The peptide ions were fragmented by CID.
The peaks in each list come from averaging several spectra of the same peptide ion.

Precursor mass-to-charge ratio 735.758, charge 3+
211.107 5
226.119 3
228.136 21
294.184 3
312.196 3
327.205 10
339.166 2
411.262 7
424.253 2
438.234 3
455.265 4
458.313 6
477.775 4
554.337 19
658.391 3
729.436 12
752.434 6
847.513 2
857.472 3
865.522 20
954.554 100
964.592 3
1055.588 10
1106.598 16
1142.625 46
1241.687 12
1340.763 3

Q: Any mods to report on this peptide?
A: Negative.

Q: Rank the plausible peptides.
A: VQVGAVPTIVVSTPQAAEAVLR (prob. 99%)

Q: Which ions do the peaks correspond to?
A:
- 211.107: b2-NH3
- 226.119: int PQ
- 228.136: b2
- 294.184: y5 2+
- 312.196: int PTI
- 327.205: b3
- 411.262: int VPTI
- 438.234: b5-NH3
- 455.265: b5
- 458.313: y4
- 477.775: y9 2+
- 554.337: b6
- 658.391: y6
- 729.436: y7
- 752.434: b8
- 847.513: b9-H2O
- 865.522: b9
- 954.554: y9
- 964.592: b10
- 1055.588: y10
- 1142.625: y11
- 1241.687: y12
- 1340.763: y13